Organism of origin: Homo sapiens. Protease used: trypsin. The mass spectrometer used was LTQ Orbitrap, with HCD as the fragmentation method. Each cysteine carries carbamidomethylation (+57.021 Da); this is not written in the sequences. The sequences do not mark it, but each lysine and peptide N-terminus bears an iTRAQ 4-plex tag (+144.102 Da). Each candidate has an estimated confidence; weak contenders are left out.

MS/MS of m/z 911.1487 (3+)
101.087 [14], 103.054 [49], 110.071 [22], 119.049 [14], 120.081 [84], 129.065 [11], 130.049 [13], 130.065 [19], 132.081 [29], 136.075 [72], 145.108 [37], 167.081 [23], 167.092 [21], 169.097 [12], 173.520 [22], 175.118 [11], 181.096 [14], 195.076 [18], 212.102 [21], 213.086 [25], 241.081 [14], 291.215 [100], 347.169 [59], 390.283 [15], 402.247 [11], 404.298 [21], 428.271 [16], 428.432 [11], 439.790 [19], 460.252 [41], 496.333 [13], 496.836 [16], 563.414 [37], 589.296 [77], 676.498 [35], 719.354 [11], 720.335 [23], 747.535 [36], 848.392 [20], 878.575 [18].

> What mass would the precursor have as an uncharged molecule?
Mass (neutral) 2730.424 Da, computed as (m/z − 1.00728) × 3.

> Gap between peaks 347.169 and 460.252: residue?
Between the peaks lies a gap of 113.083, matching leucine or isoleucine (L/I), for which the residue mass is 113.084.

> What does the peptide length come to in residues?
19 residues in total.

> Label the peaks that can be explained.
136.075 [imm(Y)] | 145.108 [intact tag] | 291.215 [y1] | 347.169 [b2] | 439.790 [y5++] | 460.252 [b3] | 496.333 [y6++] | 563.414 [y2] | 589.296 [b4] | 676.498 [y3] | 720.335 [b5] | 747.535 [y4] | 848.392 [b6] | 878.575 [y5]

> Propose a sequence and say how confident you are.
SDLEMQYETLQEELMALKK
Estimated probability: 0.99
Alternative assignments: -

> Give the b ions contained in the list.
b2, b3, b4, b5 and b6.